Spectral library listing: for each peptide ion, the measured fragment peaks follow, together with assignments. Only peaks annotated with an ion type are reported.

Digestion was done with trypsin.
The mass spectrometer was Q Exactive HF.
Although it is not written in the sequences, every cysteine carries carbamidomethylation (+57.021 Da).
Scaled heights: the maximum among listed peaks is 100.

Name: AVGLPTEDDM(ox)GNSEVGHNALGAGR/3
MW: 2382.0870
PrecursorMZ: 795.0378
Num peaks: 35
171.113 34 b2
175.119 4 y1
199.107 7 int PT
228.134 100 b3
232.140 7 y2
303.177 3 y3
313.223 47 a4
341.217 10 b4
360.198 18 y4
426.725 2 y9²⁺
443.178 7 int PTED
473.282 12 y5
476.259 3 y10²⁺
544.322 7 y6
558.205 7 int PTEDD
658.356 13 y7
669.824 4 y14²⁺
743.348 7 y15²⁺
800.857 6 y16²⁺
801.362 7 y16²⁺ M+1
826.375 2 y17-CH4SO²⁺
852.448 23 y9
858.372 10 y17²⁺
890.893 4 y18-CH4SO²⁺
922.897 10 y18²⁺
951.502 11 y10
973.415 12 y19²⁺
989.949 39 y20-CH4SO²⁺
1012.933 17 y20-H2O²⁺
1021.945 87 y20²⁺
1080.547 4 y11
1107.011 3 y22²⁺
1167.579 8 y12
1338.648 7 y14
1485.669 3 y15
How sure: 99%